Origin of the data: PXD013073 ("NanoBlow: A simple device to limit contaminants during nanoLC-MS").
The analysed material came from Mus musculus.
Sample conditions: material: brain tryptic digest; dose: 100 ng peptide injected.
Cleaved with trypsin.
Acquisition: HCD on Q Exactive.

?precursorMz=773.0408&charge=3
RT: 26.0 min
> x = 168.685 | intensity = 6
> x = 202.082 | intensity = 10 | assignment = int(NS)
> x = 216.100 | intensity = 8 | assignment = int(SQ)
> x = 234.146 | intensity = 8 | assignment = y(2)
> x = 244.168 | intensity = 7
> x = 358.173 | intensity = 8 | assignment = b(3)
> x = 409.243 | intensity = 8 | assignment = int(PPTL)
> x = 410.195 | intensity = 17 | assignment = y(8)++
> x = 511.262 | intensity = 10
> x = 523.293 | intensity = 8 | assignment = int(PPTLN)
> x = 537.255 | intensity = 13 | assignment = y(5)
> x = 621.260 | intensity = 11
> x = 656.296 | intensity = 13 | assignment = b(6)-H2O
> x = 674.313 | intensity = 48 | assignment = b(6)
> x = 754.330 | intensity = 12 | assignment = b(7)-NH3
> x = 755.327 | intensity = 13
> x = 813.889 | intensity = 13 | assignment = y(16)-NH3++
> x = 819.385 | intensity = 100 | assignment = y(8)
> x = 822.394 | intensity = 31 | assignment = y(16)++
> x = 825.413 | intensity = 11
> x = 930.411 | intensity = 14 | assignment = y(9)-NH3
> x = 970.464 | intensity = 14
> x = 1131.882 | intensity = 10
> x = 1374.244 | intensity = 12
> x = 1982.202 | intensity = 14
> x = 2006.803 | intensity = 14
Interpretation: KNDTSQPPTLNSSQPANSTDSK
Confidence in the match: weak
Observed mass: 2316.101 Da